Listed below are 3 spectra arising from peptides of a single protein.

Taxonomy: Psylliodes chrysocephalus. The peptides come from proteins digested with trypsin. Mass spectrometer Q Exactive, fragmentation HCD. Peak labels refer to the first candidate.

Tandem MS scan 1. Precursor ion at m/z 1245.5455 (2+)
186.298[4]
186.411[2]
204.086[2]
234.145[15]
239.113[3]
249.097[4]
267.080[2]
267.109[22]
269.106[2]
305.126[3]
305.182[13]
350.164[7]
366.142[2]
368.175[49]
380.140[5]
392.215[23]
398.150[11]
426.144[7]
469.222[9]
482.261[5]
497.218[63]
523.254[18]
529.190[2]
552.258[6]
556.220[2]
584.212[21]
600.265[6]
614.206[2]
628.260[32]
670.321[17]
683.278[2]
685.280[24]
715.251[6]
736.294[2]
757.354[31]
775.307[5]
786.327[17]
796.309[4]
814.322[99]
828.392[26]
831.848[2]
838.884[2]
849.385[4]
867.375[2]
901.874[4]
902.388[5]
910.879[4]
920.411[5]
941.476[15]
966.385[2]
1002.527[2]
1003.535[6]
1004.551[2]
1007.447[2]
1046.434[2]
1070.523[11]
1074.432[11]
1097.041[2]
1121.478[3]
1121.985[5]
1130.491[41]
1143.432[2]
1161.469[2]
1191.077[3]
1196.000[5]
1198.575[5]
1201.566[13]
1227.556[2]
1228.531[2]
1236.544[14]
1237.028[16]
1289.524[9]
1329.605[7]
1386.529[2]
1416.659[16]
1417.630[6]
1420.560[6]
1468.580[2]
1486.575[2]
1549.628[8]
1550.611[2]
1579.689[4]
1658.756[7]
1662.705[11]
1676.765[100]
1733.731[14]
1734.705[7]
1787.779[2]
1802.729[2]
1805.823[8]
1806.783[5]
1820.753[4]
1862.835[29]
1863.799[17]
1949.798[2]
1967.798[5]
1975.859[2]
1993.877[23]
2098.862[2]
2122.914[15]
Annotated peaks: 234.145 is y2 +SK | 305.182 is y3 +A | 392.215 is y4 +S | 523.254 is y5 +M | 670.321 is y6 +F | 757.354 is y7 +S | 828.392 is y8 +A | 941.476 is y9 +L | 1070.523 is y10 +E | 1201.566 is y11 +M | 1329.605 is y12 +Q | 1416.659 is y13 +S | 1579.689 is y14 +Y | 1676.765 is y15 +P | 838.884 is y15++ | 1805.823 is y16 +E | 1862.835 is y17 +G | 1993.877 is y18 +M | 2122.914 is y19 +E | 1130.491 is y20++ +H | 1196.000 is y21++ +M | 368.175 is b3 +VMH | 497.218 is b4 +E | 628.260 is b5 +M | 685.280 is b6 +G | 814.322 is b7 +E | 1074.432 is b9 +PY | 1161.469 is b10 +S | 1289.524 is b11 +Q | 1420.560 is b12 +M | 1549.628 is b13 +E | 775.307 is b13++ | 1662.705 is b14 +L | 831.848 is b14++ | 1733.731 is b15 +A | 867.375 is b15++ | 1820.753 is b16 +S | 910.879 is b16++ | 1967.798 is b17 +F | 2098.862 is b18 +M | 1658.756 is y15-H2O | 1787.779 is y16-H2O | 1975.859 is y18-H2O | 1121.478 is y20-H2O++ | 1121.985 is y20-NH3++ | 350.164 is b3-H2O | 796.309 is b7-H2O | 1802.729 is b16-H2O | 901.874 is b16-H2O++ | 902.388 is b16-NH3++ | 1949.798 is b17-H2O | 469.222 is a4 | 600.265 is a5 | 786.327 is a7 | 1236.544 is precursor-H2O++ | 1237.028 is precursor-NH3++ | 239.113 is HE-CO internal | 249.097 is HE-H2O internal | 267.109 is HE internal | 269.106 is MH internal | 380.140 is MHE-H2O internal | 398.150 is MHE internal | 529.190 is MHEM internal | 736.294 is PYSQME internal
Best candidate: VMHEMGEPYSQMELASFMSASK
Match probability: 99%
Runners-up: -

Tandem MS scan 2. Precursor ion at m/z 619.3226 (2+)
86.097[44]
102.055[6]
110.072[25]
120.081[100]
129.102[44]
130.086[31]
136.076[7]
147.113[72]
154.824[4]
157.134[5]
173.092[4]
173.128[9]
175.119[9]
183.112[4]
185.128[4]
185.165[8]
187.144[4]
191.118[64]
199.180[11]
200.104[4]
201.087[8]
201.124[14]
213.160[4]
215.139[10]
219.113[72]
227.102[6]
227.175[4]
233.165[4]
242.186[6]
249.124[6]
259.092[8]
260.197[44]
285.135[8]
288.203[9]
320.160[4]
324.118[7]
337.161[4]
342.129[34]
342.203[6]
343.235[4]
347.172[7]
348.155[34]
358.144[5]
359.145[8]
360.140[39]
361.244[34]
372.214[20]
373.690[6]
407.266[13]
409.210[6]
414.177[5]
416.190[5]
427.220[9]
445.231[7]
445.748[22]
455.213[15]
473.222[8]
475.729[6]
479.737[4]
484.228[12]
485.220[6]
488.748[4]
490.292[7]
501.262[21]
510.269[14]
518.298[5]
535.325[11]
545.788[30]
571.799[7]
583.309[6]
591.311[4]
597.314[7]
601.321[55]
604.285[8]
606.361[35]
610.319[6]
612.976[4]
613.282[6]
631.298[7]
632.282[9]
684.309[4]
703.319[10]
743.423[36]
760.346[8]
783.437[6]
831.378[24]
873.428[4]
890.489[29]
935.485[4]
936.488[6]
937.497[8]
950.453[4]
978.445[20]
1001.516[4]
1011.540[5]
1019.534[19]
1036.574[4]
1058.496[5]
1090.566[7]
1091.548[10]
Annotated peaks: 147.113 is y1 +K | 260.197 is y2 +L | 407.266 is y3 +F | 535.325 is y4 +Q | 606.361 is y5 +A | 743.423 is y6 +H | 372.214 is y6++ | 890.489 is y7 +F | 445.748 is y7++ | 1019.534 is y8 +E | 510.269 is y8++ | 1090.566 is y9 +A | 545.788 is y9++ | 219.113 is b2 +FA | 348.155 is b3 +E | 632.282 is b5 +FH | 703.319 is b6 +A | 831.378 is b7 +Q | 416.190 is b7++ | 978.445 is b8 +F | 129.102 is y1-H2O | 130.086 is y1-NH3 | 242.186 is y2-H2O | 518.298 is y4-NH3 | 1001.516 is y8-H2O | 501.262 is y8-H2O++ | 191.118 is a2 | 320.160 is a3 | 604.285 is a5 | 950.453 is a8 | 610.319 is precursor-H2O++ | 173.092 is AE-CO internal | 200.104 is AQ internal | 201.087 is AE internal | 285.135 is FH internal | 337.161 is HAQ internal | 347.172 is AQF internal | 414.177 is EFH internal | 484.228 is FHAQ internal | 86.097 is imm. L/I | 102.055 is imm. E | 110.072 is imm. H | 120.081 is imm. F
Best candidate: FAEFHAQFLK
Match probability: 99%
Runners-up: -

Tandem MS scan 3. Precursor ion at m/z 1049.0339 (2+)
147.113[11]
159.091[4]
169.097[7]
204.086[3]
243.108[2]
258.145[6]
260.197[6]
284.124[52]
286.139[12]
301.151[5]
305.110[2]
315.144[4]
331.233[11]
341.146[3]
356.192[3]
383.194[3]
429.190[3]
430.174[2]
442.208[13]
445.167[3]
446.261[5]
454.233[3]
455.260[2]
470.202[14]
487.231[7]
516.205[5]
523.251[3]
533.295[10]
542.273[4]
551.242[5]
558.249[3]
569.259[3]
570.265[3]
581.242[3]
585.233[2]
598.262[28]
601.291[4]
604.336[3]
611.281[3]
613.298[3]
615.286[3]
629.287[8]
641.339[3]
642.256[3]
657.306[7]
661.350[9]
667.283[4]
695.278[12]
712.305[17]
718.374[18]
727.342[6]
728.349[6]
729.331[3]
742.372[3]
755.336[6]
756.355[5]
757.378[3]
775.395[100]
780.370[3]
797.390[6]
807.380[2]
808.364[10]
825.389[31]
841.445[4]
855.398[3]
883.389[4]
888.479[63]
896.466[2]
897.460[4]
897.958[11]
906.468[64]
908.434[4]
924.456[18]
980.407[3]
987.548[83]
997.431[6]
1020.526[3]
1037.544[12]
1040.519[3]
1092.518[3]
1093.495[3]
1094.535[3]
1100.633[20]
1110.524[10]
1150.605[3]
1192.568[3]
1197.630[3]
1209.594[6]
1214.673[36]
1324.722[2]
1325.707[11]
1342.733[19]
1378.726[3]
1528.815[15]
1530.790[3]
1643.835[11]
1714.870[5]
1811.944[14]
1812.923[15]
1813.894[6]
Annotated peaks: 147.113 is y1 +K | 260.197 is y2 +I | 331.233 is y3 +A | 446.261 is y4 +D | 533.295 is y5 +S | 604.336 is y6 +A | 661.350 is y7 +G | 718.374 is y8 +G | 775.395 is y9 +G | 888.479 is y10 +I | 987.548 is y11 +V | 1100.633 is y12 +I | 1214.673 is y13 +N | 1342.733 is y14 +Q | 1528.815 is y15 +W | 1643.835 is y16 +D | 1714.870 is y17 +A | 1811.944 is y18 +P | 906.468 is y18++ | 286.139 is b3 +DGI | 383.194 is b4 +P | 454.233 is b5 +A | 569.259 is b6 +D | 755.336 is b7 +W | 883.389 is b8 +Q | 997.431 is b9 +N | 1110.524 is b10 +I | 1209.594 is b11 +V | 757.378 is y9-H2O | 1197.630 is y13-NH3 | 1324.722 is y14-H2O | 1325.707 is y14-NH3 | 897.460 is y18-H2O++ | 897.958 is y18-NH3++ | 551.242 is b6-H2O | 980.407 is b9-NH3 | 1092.518 is b10-H2O | 1093.495 is b10-NH3 | 1192.568 is b11-NH3 | 258.145 is a3 | 727.342 is a7 | 855.398 is a8 | 1040.519 is precursor-NH3++ | 169.097 is PA internal | 243.108 is QN internal | 284.124 is PAD internal | 315.144 is WQ internal | 356.192 is QNI internal | 429.190 is WQN internal | 430.174 is DWQ internal | 455.260 is QNIV internal | 470.202 is PADW internal | 542.273 is WQNI internal | 598.262 is PADWQ internal | 712.305 is PADWQN internal | 159.091 is imm. W
Best candidate: DGIPADWQNIVIGGGASDAIK
Match probability: 99%
Runners-up: -

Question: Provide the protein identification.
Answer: alanine transaminase (PSYICH_LOCUS15622, A0A9P0GGT7).

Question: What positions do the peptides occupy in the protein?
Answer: DGIPADWQNIVIGGGASDAIK (175-195), VMHEMGEPYSQMELASFMSASK (322-343), FAEFHAQFLK (513-522).

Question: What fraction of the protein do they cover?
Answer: 53 of 525 amino acid residues (10%).